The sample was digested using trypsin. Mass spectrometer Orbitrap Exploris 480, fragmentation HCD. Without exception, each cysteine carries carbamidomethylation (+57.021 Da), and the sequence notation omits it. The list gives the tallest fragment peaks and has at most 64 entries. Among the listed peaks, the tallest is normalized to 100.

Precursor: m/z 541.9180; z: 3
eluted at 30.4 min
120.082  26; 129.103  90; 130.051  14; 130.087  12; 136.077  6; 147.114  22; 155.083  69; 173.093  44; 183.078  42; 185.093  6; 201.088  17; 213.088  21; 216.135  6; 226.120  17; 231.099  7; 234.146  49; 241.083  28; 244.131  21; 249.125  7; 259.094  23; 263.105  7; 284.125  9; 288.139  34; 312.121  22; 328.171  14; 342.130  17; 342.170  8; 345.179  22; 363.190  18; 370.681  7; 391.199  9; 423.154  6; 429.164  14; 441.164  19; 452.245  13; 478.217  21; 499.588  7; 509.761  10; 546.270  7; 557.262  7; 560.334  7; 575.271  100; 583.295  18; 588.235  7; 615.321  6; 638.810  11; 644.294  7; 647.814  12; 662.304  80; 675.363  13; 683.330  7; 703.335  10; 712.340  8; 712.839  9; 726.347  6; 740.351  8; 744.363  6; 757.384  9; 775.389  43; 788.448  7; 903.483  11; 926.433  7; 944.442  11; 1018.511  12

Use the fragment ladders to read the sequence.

The precursor's neutral mass is 1622.732 Da, given m/z 541.9180 and charge 3+.

y series, C-terminal end first, starting from the mass of water plus a proton (19.018):
y1 147.114: +128.096 = K
y2 234.146: +87.032 = S
y3 363.190: +129.044 = E
y4 478.217: +115.027 = D
y5 575.271: +97.054 = P
y6 662.304: +87.033 = S
y7 775.389: +113.085 = L/I
y8 903.483: +128.094 = K
y9 1018.511: +115.028 = D
From the last y ion up to MH+: 605.23 = residues left unassigned

So far the sequence reads (605.23 Da)DKLSPDESK, with masses in place of the unread parts. L = Leu or Ile.

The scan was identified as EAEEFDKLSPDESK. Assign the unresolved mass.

Gap 605.23 -> EAEEF (605.233)
Peptide mass: 1622.731 Da (calculated).

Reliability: almost certain
Assigned peaks: 147.114: y(1); 234.146: y(2); 363.190: y(3); 478.217: y(4); 575.271: y(5); 288.139: y(5)++; 662.304: y(6); 775.389: y(7); 903.483: y(8); 452.245: y(8)++; 1018.511: y(9); 509.761: y(9)++; 583.295: y(10)++; 647.814: y(11)++; 712.340: y(12)++; 201.088: b(2); 129.103: y(1)-H2O; 130.087: y(1)-NH3; 216.135: y(2)-H2O; 345.179: y(3)-H2O; 231.099: y(4)-NH3++; 557.262: y(5)-H2O; 644.294: y(6)-H2O; 757.384: y(7)-H2O; 638.810: y(11)-H2O++; 703.335: y(12)-H2O++; 183.078: b(2)-H2O; 312.121: b(3)-H2O; 441.164: b(4)-H2O; 588.235: b(5)-H2O; 944.442: b(8)-H2O; 173.093: a(2); 185.093: internal-SP; 213.088: internal-PD; 241.083: internal-EE-H2O; 244.131: internal-DK; 259.094: internal-EE; 263.105: internal-FD; 342.130: internal-PDE; 391.199: internal-FDK; 429.164: internal-SPDE; 120.082: immonium F; 712.839: y(12)++ iso1